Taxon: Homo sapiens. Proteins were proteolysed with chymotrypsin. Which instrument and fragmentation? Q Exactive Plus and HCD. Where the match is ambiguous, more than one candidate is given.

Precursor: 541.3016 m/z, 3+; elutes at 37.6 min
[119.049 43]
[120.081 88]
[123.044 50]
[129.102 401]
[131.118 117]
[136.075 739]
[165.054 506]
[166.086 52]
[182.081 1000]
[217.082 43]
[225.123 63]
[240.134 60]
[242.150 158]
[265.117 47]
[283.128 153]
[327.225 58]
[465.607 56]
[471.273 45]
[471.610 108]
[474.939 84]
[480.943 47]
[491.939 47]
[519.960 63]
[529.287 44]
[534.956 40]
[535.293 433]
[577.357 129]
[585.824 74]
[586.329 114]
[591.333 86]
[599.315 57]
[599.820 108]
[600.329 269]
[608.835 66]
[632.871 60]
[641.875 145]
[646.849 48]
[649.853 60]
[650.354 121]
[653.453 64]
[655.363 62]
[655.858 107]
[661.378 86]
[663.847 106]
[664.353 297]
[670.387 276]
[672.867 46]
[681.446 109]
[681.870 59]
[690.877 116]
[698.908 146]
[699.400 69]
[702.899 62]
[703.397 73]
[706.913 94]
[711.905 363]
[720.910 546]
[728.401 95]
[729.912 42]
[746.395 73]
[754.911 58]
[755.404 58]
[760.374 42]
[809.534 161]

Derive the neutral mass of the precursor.
(m/z − 1.00728) × 3 = 1620.883 Da.

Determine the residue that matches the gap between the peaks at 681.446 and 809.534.
The two peaks differ by 128.088; this matches lysine (K), residue mass 128.095.

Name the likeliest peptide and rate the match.
LQIRGIKKTDEGTY
Conf.: near certain

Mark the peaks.
| m/z | ion |
|---|---|
| 182.081 | y(1) |
| 283.128 | y(2) |
| 690.877 | y(12)(2+) |
| 754.911 | y(13)(2+) |
| 242.150 | b(2) |
| 681.446 | b(6) |
| 809.534 | b(7) |
| 577.357 | b(10)(2+) |
| 641.875 | b(11)(2+) |
| 670.387 | b(12)(2+) |
| 720.910 | b(13)(2+) |
| 265.117 | y(2)-H2O |
| 681.870 | y(12)-H2O(2+) |
| 746.395 | y(13)-NH3(2+) |
| 225.123 | b(2)-NH3 |
| 632.871 | b(11)-H2O(2+) |
| 661.378 | b(12)-H2O(2+) |
| 711.905 | b(13)-H2O(2+) |
| 535.293 | prec-H2O(3+) |
| 217.082 | internal TD |
| 136.075 | imm. Y |

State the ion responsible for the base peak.
It is y(1) at m/z 182.081: the last residue (Y), charge 1+.

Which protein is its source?
Neural cell adhesion molecule 1 (NCAM1, P13591), residues 174 to 187.

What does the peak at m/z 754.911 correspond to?
m/z 754.911 is y(13)(2+): the last 13 residues (QIRGIKKTDEGTY), charge 2+.

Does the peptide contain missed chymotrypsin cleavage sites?
Cleavage was missed after L1, for a total of 1.